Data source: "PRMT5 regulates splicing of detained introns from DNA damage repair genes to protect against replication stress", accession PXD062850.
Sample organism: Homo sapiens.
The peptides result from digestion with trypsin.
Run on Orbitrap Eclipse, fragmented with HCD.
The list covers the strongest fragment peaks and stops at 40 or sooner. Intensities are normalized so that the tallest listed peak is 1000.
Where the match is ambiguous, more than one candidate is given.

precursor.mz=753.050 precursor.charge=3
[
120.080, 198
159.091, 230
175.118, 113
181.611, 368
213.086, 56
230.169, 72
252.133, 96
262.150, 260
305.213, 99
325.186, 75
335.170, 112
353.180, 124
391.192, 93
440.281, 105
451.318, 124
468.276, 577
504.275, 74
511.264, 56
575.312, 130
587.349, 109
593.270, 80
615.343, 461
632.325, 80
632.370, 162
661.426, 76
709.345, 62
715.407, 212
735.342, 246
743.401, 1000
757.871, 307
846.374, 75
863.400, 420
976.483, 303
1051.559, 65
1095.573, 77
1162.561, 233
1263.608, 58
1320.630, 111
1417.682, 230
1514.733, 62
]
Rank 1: (tmtpro)-YFQPPGTWIQC(cam)ALESR
Estimated confidence: 0.99
Chemical formula: C97[13C]7H154N24[15N]2O28S | Theoretical neutral mass: 2256.1322 Da | Explained intensity: 82% | Bond coverage: 15 of 15 | From protein: 60S ribosomal export protein NMD3 (NMD3, Q96D46) | Residues: 61-76 | Organism: Homo sapiens
Fragment assignments: y1+ at 175.118, y2+ at 262.150, y3+ at 391.192, y4+ at 504.275, y5+ at 575.312, y6+ at 735.342, y7+ at 863.400, y8+ at 976.483, y9+ at 1162.561, y10+ at 1263.608, y11+ at 1320.630, y12+ at 1417.682, y12++ at 709.345, y13+ at 1514.733, y13++ at 757.871, b1+ at 468.276, b2+ at 615.343, b3+ at 743.401, b7+ at 1095.573, y7-NH3+ at 846.374, a1+ at 440.281, a2+ at 587.349, a3+ at 715.407, int. PPG at 252.133, int. PPGT at 353.180, imm(F) at 120.080, imm(W) at 159.091, cleaved tag at 305.213